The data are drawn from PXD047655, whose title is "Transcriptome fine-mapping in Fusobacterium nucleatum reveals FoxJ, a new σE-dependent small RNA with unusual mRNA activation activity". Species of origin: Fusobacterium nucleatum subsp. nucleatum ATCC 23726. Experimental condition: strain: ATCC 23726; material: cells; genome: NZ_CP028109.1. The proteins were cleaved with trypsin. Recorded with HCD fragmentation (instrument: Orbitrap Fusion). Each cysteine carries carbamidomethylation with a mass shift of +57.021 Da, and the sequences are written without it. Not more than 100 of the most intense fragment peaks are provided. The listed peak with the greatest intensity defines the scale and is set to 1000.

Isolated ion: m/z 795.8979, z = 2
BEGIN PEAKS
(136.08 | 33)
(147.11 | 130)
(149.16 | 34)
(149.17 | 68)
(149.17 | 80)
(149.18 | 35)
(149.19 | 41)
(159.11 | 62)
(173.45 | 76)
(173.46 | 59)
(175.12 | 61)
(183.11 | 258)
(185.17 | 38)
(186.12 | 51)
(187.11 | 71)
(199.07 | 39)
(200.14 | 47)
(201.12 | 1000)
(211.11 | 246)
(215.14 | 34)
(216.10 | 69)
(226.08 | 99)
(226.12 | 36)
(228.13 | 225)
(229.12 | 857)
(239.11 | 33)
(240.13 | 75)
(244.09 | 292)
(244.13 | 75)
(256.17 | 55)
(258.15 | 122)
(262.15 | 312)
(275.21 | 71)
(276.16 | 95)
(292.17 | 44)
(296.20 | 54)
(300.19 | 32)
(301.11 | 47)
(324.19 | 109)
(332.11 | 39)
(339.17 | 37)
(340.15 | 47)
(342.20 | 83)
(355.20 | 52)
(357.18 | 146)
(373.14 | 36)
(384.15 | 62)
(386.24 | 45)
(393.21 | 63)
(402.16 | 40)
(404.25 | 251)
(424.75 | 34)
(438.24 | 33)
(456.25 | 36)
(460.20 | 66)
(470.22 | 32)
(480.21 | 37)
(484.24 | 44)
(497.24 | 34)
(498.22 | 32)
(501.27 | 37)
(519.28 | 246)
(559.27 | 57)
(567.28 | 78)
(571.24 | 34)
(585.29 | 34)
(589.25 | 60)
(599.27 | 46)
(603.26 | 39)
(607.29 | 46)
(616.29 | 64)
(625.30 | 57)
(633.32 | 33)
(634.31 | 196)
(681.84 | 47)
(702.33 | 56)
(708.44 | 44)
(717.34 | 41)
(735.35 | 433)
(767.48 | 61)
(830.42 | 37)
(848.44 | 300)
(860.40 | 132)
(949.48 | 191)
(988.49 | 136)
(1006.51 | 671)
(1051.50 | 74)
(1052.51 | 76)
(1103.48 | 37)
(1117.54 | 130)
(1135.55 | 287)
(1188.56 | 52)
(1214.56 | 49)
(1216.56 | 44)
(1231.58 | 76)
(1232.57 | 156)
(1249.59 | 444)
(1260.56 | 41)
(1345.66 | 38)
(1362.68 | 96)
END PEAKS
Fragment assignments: 147.11 = y1 +K, 276.16 = y2 +E, 404.25 = y3 +K, 519.28 = y4 +D, 634.31 = y5 +D, 735.35 = y6 +T, 848.44 = y7 +L, 949.48 = y8 +T, 1006.51 = y9 +G, 1135.55 = y10 +E, 1249.59 = y11 +N, 625.30 = y11++, 1362.68 = y12 +I, 681.84 = y12++, 229.12 = b2 +EV, 342.20 = b3 +I, 456.25 = b4 +N, 585.29 = b5 +E, 258.15 = y2-H2O, 386.24 = y3-H2O, 501.27 = y4-H2O, 616.29 = y5-H2O, 717.34 = y6-H2O, 830.42 = y7-H2O, 988.49 = y9-H2O, 1117.54 = y10-H2O, 559.27 = y10-H2O++, 1231.58 = y11-H2O, 1232.57 = y11-NH3, 1345.66 = y12-NH3, 211.11 = b2-H2O, 324.19 = b3-H2O, 438.24 = b4-H2O, 567.28 = b5-H2O, 201.12 = a2, 200.14 = internal IN-CO, 215.14 = internal TL, 216.10 = internal NE-CO, 226.08 = internal NE-H2O, 228.13 = internal IN, 244.09 = internal NE, 244.13 = internal DK, 301.11 = internal NEG, 332.11 = internal TDD, 339.17 = internal INE-H2O, 357.18 = internal INE, 402.16 = internal NEGT, 460.20 = internal TDDK
Top hit: EVINEGTLTDDKEK
Confidence: 99%
Also possible: none found
Formula: C66H111N17O28
Calculated mass: 1589.7784 Da
Intensity explained: 72%
Bond coverage: 12 of 13
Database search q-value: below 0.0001
Protein match: Autotransporter beta-domain protein (HMPREF0397_1283, D5RDJ8)
Species: Fusobacterium nucleatum
Stretches of unproven order: E1-V2